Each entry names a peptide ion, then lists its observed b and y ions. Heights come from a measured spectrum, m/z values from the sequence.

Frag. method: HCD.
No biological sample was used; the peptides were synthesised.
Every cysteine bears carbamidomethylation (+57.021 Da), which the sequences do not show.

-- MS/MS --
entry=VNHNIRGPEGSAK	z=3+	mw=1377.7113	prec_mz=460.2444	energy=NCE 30
mz | Abund | label
:-: | :-: | :-:
147.11 | 0.25 | y1
214.12 | 0.12 | b2
218.15 | 0.07 | y2
294.65 | 0.01 | y6²⁺
351.18 | 0.11 | b3
362.20 | 0.08 | y4
367.71 | 0.02 | b6²⁺
396.22 | 0.01 | b7²⁺
401.21 | 0.05 | y8²⁺
457.76 | 0.10 | y9²⁺
465.22 | 0.02 | b4
509.26 | 0.03 | b9²⁺
514.78 | 0.51 | y10²⁺
537.78 | 0.06 | b10²⁺
578.30 | 0.02 | b5
581.29 | 0.15 | b11²⁺
583.31 | 1.00 | y11²⁺
588.30 | 0.06 | y6
616.81 | 0.06 | b12²⁺
640.33 | 0.71 | y12²⁺
645.32 | 0.08 | y7
801.42 | 0.02 | y8
914.51 | 0.02 | y9
1028.55 | 0.06 | y10

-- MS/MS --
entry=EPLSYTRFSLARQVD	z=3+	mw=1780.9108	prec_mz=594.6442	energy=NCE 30
mz | Abund | label
:-: | :-: | :-:
134.04 | 0.12 | y1
233.11 | 0.03 | y2
361.17 | 0.12 | y3
517.27 | 0.05 | y4
546.30 | 0.13 | y9²⁺
588.31 | 0.13 | y5
596.83 | 0.40 | y10²⁺
678.36 | 0.54 | y11²⁺
701.39 | 0.07 | y6
721.87 | 1.00 | y12²⁺
778.41 | 0.35 | y13²⁺
788.43 | 0.06 | y7
824.94 | 0.13 | b14²⁺
935.49 | 0.05 | y8

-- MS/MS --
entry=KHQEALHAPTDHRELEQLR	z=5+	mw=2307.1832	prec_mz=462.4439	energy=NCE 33
mz | Abund | label
:-: | :-: | :-:
175.12 | 1.00 | y1
266.16 | 0.06 | b2
282.15 | 0.07 | b7³⁺
288.20 | 0.30 | y2
297.65 | 0.03 | b5²⁺
338.18 | 0.05 | b9³⁺
360.87 | 0.12 | y8³⁺
416.26 | 0.20 | y3
422.72 | 0.14 | b7²⁺
458.24 | 0.19 | b8²⁺
465.24 | 0.21 | y11³⁺
472.27 | 0.10 | y7²⁺
488.92 | 0.04 | y12³⁺
523.26 | 0.08 | b4
534.61 | 0.08 | y13³⁺
540.80 | 0.80 | y8²⁺
545.30 | 0.09 | y4
557.29 | 0.04 | b10²⁺
572.30 | 0.07 | y14³⁺
594.30 | 0.05 | b5
598.31 | 0.18 | y9²⁺
648.84 | 0.14 | y10²⁺
697.36 | 0.33 | y11²⁺
707.38 | 0.05 | b6
732.88 | 0.12 | y12²⁺
801.41 | 0.03 | y13²⁺

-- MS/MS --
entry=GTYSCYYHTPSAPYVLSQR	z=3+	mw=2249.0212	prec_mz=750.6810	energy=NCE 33
mz | Abund | label
:-: | :-: | :-:
159.08 | 0.22 | b2
175.12 | 0.21 | y1
303.18 | 0.07 | y2
322.14 | 0.04 | b3
390.21 | 0.27 | y3
409.17 | 0.04 | b4
431.74 | 0.42 | y7²⁺
503.29 | 0.53 | y4
602.36 | 0.58 | y5
678.36 | 0.09 | y12²⁺
765.43 | 0.41 | y6
841.42 | 0.05 | y14²⁺
862.48 | 1.00 | y7
921.44 | 0.09 | y15²⁺
964.95 | 0.19 | y16²⁺
1020.55 | 0.07 | y9
1032.39 | 0.05 | b8
1038.46 | 0.10 | b18²⁺
1046.48 | 0.15 | y17²⁺
1117.60 | 0.83 | y10
1133.44 | 0.10 | b9
1218.65 | 0.29 | y11
1355.71 | 0.08 | y12
1388.56 | 0.08 | b12

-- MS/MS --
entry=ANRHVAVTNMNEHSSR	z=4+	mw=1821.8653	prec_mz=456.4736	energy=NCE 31
mz | Abund | label
:-: | :-: | :-:
175.12 | 0.10 | y1
240.13 | 0.23 | b4²⁺
243.62 | 0.15 | y4²⁺
262.15 | 0.10 | y2
289.66 | 0.38 | b5²⁺
308.15 | 0.02 | y5²⁺
325.18 | 0.47 | b6²⁺
342.19 | 0.21 | b3
349.18 | 0.46 | y3
365.17 | 0.02 | y6²⁺
374.71 | 0.19 | b7²⁺
425.24 | 0.10 | b8²⁺
430.69 | 0.10 | y7²⁺
479.25 | 1.00 | b4
482.26 | 0.22 | b9²⁺
486.24 | 0.48 | y4
487.71 | 0.17 | y8²⁺
538.23 | 0.43 | y9²⁺
547.78 | 0.08 | b10²⁺
578.32 | 0.21 | b5
587.77 | 0.19 | y10²⁺
604.80 | 0.07 | b11²⁺
615.28 | 0.28 | y5
623.29 | 0.10 | y11²⁺
649.35 | 0.22 | b6
729.33 | 0.36 | y6
748.42 | 0.09 | b7
860.37 | 0.20 | y7
963.51 | 0.04 | b9
974.41 | 0.17 | y8
1075.46 | 0.13 | y9